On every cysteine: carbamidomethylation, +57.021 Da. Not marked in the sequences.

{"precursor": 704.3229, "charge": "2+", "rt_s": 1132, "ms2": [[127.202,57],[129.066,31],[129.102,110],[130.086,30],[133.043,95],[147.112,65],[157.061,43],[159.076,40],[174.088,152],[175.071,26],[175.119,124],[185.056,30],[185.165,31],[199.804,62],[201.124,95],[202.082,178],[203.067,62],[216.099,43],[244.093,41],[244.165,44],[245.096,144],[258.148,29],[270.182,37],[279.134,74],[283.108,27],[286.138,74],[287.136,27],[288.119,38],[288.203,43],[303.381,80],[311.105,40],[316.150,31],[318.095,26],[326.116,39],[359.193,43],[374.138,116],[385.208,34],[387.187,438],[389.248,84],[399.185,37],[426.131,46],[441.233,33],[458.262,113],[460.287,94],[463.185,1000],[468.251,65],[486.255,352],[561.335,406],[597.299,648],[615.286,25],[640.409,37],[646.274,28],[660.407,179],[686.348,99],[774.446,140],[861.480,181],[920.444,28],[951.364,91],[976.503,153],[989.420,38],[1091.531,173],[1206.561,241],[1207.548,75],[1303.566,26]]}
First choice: NSDDDSNVTATLR
Match confidence: 99%
Calculated monoisotopic mass: 1406.6274 Da
Precursor error: +2.8 ppm
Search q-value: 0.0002
Source protein: non-specific serine/threonine protein kinase (Smg1, A0A2B4RMD7)
Residues: 1793-1805
Protein's organism: Stylophora pistillata
Neutral mass: 1406.631 Da
Stretches of unproven order: N1-S2
Peak identities:
mz,ion
561.335,y5
1206.561,y11
861.480,y8
660.407,y6
202.082,b2
1091.531,y10
976.503,y9
174.088,a2
774.446,y7
175.119,y1
460.287,y4
389.248,y3
288.203,y2
185.056,b2-NH3
318.095,internal SDD

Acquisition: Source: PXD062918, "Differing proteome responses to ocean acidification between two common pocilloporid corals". organism=Stylophora pistillata. The sample: material: whole body tissue; treatment: seawater pCO2 ~480 ppm (control); time: 62 days; medium: seawater at 28 C; method: Q Exactive HF, label-free. Digested with trypsin. Acquired with HCD fragmentation.